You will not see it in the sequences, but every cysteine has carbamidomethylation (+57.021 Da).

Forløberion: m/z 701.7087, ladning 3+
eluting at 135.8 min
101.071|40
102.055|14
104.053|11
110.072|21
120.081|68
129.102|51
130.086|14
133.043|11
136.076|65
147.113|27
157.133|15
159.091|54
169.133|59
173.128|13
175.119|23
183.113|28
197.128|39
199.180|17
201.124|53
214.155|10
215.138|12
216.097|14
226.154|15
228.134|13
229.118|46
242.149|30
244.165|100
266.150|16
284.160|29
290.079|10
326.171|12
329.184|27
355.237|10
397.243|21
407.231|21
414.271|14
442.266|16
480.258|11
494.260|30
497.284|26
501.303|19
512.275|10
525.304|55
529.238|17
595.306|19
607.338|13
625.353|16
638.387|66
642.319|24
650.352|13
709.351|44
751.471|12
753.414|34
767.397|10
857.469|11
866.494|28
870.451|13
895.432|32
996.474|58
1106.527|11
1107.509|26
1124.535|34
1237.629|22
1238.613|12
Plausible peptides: {"LDPVSLQILQTWNTSYPK": 0.99}
Mods: none; Formula: C97H151N23O29; Theoretical neutral mass: 2102.1048 Da; Mass error: -0.3 ppm; Share of listed intensity explained: 74%; Bonds covered: 15 of 17; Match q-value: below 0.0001; Source protein: Noelin (Olfm1, O88998); Neutral mass: 2102.104 Da; Residues whose order the peaks leave open: L1-D2, V4-S5
Fragment matches:
147.113: y1
244.165: y2
407.231: y3
494.260: y4
595.306: y5
709.351: y6
895.432: y7
996.474: y8
1124.535: y9
1237.629: y10
229.118: b2
326.171: b3
512.275: b5
625.353: b6
753.414: b7
866.494: b8
129.102: y1-H2O
130.086: y1-NH3
226.154: y2-H2O
1106.527: y9-H2O
1107.509: y9-NH3
607.338: b6-H2O
201.124: a2
169.133: internal-PV-CO
197.128: internal-PV
214.155: internal-LQ-CO
216.097: internal-NT
242.149: internal-LQ
266.150: internal-PVS-H2O
284.160: internal-PVS
329.184: internal-SLQ
397.243: internal-PVSL
442.266: internal-SLQI
525.304: internal-PVSLQ
638.387: internal-PVSLQI
101.071: imm. Q
136.076: imm. Y
159.091: imm. W

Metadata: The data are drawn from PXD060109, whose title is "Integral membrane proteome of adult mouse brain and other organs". The analysed material came from Mus musculus. Sample details: genotype: wild type; material: forebrain; extract: integral membrane fraction (carbonate-extracted); time: adult. Proteolysis was carried out with trypsin.